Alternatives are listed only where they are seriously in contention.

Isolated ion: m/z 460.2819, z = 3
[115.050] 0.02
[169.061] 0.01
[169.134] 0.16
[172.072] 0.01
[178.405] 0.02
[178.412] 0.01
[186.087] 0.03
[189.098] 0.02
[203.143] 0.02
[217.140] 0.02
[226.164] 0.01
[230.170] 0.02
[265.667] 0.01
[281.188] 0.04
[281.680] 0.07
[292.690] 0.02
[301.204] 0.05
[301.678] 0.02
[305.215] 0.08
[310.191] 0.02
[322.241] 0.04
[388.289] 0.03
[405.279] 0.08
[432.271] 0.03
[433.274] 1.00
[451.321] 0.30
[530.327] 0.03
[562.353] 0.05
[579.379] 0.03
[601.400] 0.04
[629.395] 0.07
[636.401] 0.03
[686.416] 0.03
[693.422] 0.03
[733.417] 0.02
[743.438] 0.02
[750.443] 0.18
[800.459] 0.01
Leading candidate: [+304.2071]-QPVGGGQK[+304.2071]
Confidence in the match: very high
Could also be: n/a
Calculated mass: 1377.8225 Da | Precursor error: +1.0 ppm | Cleavages seen: 7 of 7 | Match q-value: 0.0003 | Protein match: Nucleolar and coiled-body phosphoprotein 1 (NOLC1, Q14978) | Species: Homo sapiens | Residues whose order the peaks leave open: none
Peaks accounted for: 433.274 [b1], 451.321 [y1], 750.443 [y5], 305.215 [cleaved tag], 405.279 [a1], 281.680 [y2-NH3 2+], 629.395 [b3], 562.353 [y2-NH3], 601.400 [a3], 636.401 [y3], 686.416 [b4], 186.087 [int GQ], 579.379 [y2], 530.327 [b2], 693.422 [y4], 733.417 [y5-NH3], 310.191 [y3-NH3 2+], 115.050 [int GG], 743.438 [b5], 226.164 [y1 2+], 172.072 [int GGG], 800.459 [b6]

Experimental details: The sample analysed here came from Homo sapiens. Recorded for this sample: strain: HCT116; material: cell lysate; extract: soluble fraction after 48-58 °C heat gradient; multiplexed treatments: water control, O-acetyl-ADP-ribose, ADP-ribose, nicotinamide, NAD, AMP (1 mM each). Cleavage enzyme: trypsin. Spectra were acquired by HCD fragmentation; the instrument was Orbitrap Fusion Lumos.